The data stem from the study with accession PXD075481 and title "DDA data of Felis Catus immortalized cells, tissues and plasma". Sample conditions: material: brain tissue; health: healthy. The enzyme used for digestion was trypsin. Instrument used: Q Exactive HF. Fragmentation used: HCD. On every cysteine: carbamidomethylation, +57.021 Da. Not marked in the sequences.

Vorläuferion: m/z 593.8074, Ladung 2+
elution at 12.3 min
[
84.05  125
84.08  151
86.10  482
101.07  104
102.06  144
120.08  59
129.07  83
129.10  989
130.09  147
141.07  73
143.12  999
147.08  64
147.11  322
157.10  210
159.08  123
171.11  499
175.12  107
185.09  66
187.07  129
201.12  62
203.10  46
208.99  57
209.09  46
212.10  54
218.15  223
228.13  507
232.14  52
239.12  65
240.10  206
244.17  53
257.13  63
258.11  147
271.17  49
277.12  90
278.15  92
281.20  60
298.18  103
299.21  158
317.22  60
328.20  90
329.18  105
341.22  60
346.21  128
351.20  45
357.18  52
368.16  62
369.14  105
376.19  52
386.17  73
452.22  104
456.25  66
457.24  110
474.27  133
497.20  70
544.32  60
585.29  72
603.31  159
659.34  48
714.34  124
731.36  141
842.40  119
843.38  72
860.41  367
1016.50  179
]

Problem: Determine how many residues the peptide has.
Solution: 11 amino acid residues.

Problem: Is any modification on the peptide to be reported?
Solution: Modifications to report: none.

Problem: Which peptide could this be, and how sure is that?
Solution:
1. GLGVEQEQQAK (confident, 99%)

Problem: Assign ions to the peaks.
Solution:
| m/z | ion |
|---|---|
| 147.11 | y(1) |
| 218.15 | y(2) |
| 346.21 | y(3) |
| 474.27 | y(4) |
| 603.31 | y(5) |
| 731.36 | y(6) |
| 860.41 | y(7) |
| 1016.50 | y(9) |
| 171.11 | b(2) |
| 228.13 | b(3) |
| 129.10 | y(1)-H2O |
| 130.09 | y(1)-NH3 |
| 201.12 | y(2)-NH3 |
| 328.20 | y(3)-H2O |
| 329.18 | y(3)-NH3 |
| 456.25 | y(4)-H2O |
| 457.24 | y(4)-NH3 |
| 714.34 | y(6)-NH3 |
| 357.18 | y(6)-H2O++ |
| 842.40 | y(7)-H2O |
| 843.38 | y(7)-NH3 |
| 143.12 | a(2) |
| 585.29 | precursor-NH3++ |
| 157.10 | int(GV) |
| 240.10 | int(EQ-H2O) |
| 257.13 | int(QQ) |
| 258.11 | int(EQ) |
| 368.16 | int(QEQ-H2O) |
| 386.17 | int(QEQ) |
| 84.05 | immonium E-H2O |
| 84.08 | immonium K-NH3 |
| 86.10 | immonium L/I |
| 101.07 | immonium Q |
| 102.06 | immonium E |

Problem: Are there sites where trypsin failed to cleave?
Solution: No site was missed.

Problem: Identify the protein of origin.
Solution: Chromogranin-A (CHGA, A0ABI7XNH4), residues 273 to 283.

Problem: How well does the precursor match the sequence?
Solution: The m/z calculates to 593.8068, so the error is +1.1 ppm.